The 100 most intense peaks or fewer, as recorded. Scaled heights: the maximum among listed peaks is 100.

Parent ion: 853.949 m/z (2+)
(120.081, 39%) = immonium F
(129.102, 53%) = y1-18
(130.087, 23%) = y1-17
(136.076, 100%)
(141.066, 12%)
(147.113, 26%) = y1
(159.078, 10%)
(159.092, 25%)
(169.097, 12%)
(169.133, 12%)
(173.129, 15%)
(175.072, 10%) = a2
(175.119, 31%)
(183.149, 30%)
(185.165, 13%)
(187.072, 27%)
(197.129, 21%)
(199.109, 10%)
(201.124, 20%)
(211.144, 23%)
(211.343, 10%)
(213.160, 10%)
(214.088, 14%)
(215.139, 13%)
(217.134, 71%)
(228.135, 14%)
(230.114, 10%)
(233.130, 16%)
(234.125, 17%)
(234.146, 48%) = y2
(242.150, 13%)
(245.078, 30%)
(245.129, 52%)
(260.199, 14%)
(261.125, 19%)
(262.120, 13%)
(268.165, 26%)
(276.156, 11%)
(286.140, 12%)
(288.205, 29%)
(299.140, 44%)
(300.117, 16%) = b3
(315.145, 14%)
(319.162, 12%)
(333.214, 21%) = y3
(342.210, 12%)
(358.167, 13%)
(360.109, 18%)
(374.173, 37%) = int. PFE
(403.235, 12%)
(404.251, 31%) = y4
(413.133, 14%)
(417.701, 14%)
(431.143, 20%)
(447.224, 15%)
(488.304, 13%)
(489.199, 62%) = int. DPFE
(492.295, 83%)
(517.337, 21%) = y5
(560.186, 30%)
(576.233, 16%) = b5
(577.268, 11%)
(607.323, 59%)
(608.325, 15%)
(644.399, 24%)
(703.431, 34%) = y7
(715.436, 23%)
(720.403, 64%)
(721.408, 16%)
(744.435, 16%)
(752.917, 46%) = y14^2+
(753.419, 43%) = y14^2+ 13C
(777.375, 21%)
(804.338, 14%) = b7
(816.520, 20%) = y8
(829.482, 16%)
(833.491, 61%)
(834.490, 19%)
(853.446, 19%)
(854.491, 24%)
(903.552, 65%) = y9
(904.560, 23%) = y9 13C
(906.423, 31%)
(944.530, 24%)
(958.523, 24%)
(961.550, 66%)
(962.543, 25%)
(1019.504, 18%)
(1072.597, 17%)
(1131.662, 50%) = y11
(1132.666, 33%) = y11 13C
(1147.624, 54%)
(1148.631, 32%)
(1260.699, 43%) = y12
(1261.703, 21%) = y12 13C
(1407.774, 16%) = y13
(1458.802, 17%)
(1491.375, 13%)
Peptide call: SDPFEDLSLSVLAVSK (prob. 0.99)
Modifications: none
Calculated mass: 1705.8774 Da
Matched intensity: 31%
Bond coverage: 12 of 15
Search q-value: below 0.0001
Protein's organism: Mus musculus
Observed mass: 1705.883 Da

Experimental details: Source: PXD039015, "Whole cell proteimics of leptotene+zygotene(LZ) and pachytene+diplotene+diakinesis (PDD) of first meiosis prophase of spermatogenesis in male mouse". This one is from Mus musculus. Proteins were proteolysed with trypsin. The fragmentation method was HCD, and the measurements were made on Q Exactive Plus.